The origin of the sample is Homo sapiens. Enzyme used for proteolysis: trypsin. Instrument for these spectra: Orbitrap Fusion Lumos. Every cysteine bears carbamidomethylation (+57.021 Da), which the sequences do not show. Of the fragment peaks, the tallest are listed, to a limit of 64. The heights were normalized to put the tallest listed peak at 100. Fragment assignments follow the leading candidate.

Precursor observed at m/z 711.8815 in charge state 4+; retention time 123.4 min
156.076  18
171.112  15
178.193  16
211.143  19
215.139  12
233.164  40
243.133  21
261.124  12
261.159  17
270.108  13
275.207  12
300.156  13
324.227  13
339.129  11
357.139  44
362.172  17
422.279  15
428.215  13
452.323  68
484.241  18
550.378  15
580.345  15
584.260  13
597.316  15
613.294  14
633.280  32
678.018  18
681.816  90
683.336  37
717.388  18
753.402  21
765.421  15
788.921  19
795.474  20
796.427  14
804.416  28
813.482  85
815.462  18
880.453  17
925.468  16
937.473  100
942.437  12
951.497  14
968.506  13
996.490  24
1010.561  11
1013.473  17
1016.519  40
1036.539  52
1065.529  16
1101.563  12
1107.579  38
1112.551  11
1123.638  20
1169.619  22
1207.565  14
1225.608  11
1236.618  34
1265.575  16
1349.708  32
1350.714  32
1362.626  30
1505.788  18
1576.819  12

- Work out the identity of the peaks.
  275.207	y(2)
422.279	y(3)
580.345	y(5)
765.421	y(7)
880.453	y(8)
937.473	y(9)
1036.539	y(10)
1107.579	y(11)
1236.618	y(12)
1349.708	y(13)
1505.788	y(15)
753.402	y(15)^2+
1576.819	y(16)
788.921	y(16)^2+
1016.519	y(21)^2+
678.018	y(21)^3+
452.323	b(4)
813.482	b(7)
1169.619	b(11)
795.474	b(7)-H2O
171.112	int VA
211.143	int PL
215.139	int IE-CO
243.133	int IE
261.124	int PY
300.156	int EAV
324.227	int PLL
357.139	int PGSD
362.172	int PYT
1350.714	y(13) 13C

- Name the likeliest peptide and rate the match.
  1. KPLLPYTPGSDVAGVIEAVGDNASAFKK | 99%

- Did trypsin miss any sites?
  missed=1; after K27.

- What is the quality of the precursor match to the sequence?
  Calculated m/z 711.8840 implies an error of -3.5 ppm.

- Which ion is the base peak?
  Assignment for m/z 937.473: y(9), i.e. the last 9 residues (GDNASAFKK), charge 1+.